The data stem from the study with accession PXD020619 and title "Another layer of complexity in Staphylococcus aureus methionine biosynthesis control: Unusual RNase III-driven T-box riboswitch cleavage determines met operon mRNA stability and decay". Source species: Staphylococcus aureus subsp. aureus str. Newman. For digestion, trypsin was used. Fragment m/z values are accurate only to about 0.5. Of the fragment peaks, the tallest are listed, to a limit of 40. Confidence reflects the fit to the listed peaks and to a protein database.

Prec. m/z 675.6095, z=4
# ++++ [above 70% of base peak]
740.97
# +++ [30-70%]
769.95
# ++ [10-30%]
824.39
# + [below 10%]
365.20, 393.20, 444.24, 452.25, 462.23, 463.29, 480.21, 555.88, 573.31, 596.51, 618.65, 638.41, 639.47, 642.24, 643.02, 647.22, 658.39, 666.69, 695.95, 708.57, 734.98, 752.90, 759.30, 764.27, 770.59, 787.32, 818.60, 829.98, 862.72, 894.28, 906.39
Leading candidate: GGDYSPSIK(+8)PWILPNFTALVNHEK(+8) [0.90]
Modified residues: a heavy SILAC label on K9 and a heavy SILAC label on K24
Molecular formula: C113[13C]12H187N27[15N]4O35
Calculated monoisotopic mass: 2698.4090 Da
Precursor error: -0.0 ppm
Backbone bonds with an ion: 6 of 23
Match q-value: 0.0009
Protein: Pyridine nucleotide-disulphide oxidoreductase (NWMN_1388, A0A0H3K8L5)
Measured neutral mass: 2698.409 Da
Order taken from the database: G1-D3, S7-K9, P10-L13, P14-K24
Fragment ions:
639.47 y11^2
894.28 y15^2
596.51 y15^3
708.57 y18^3
740.97 y19^3
769.95 y20^3
824.39 y21^3
480.21 b5
462.23 b5-18